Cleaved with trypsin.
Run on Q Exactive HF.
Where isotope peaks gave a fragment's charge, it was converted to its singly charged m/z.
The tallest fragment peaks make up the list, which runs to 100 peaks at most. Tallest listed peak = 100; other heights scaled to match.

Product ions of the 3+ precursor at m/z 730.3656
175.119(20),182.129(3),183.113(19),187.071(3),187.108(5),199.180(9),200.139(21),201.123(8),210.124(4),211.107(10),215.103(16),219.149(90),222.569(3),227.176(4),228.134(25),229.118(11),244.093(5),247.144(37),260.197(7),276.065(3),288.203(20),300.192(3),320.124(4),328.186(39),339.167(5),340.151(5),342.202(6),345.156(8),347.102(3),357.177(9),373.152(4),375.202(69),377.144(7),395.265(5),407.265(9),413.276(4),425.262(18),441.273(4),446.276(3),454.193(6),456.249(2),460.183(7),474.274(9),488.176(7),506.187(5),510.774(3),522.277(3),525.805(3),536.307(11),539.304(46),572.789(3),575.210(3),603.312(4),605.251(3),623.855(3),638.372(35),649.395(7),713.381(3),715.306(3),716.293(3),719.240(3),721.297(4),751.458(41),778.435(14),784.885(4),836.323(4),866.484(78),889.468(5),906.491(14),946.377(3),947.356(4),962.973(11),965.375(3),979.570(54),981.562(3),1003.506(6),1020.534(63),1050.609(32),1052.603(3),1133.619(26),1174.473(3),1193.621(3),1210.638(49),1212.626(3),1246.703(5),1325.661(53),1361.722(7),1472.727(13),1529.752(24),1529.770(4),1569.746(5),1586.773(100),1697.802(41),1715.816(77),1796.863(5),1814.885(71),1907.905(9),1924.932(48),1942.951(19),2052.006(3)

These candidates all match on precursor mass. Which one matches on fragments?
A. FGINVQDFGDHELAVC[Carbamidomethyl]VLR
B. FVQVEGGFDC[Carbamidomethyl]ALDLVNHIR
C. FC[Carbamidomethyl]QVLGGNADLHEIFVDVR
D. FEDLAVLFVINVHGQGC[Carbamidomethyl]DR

FVQVEGGFDC[Carbamidomethyl]ALDLVNHIR, listed as B.

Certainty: 0.99
Ions assigned:
175.12	y1
187.07	int. EG
200.14	int. VQ-CO
201.12	int. VE-CO
211.11	int. VE-H2O
219.15	a2
228.13	int. VQ
229.12	int. VE
244.09	int. EGG
247.14	b2
276.07	int. DC[Carbamidomethyl]
288.20	y2
320.12	int. GFD
328.19	int. DLV
339.17	int. QVE-H2O
342.20	int. LDL
345.16	int. C[Carbamidomethyl]AL
347.10	int. DC[Carbamidomethyl]A
357.18	int. QVE
375.20	b3
377.14	int. GGFD
425.26	y3
441.27	int. LDLV
446.28	a4
456.25	int. VQVE
460.18	int. DC[Carbamidomethyl]AL
474.27	b4
522.28	y4-NH3
525.81	y9++
539.30	y4
603.31	b5
638.37	y5
751.46	y6
784.89	y14-H2O++
866.48	y7
962.97	y17-H2O++
979.57	y8
1050.61	y9
1210.64	y10
1325.66	y11
1472.73	y12
1529.75	y13
1569.75	y14-NH3
1586.77	y14
1697.80	y15-H2O
1715.82	y15
1796.86	y16-H2O
1814.89	y16
1924.93	y17-H2O
1942.95	y17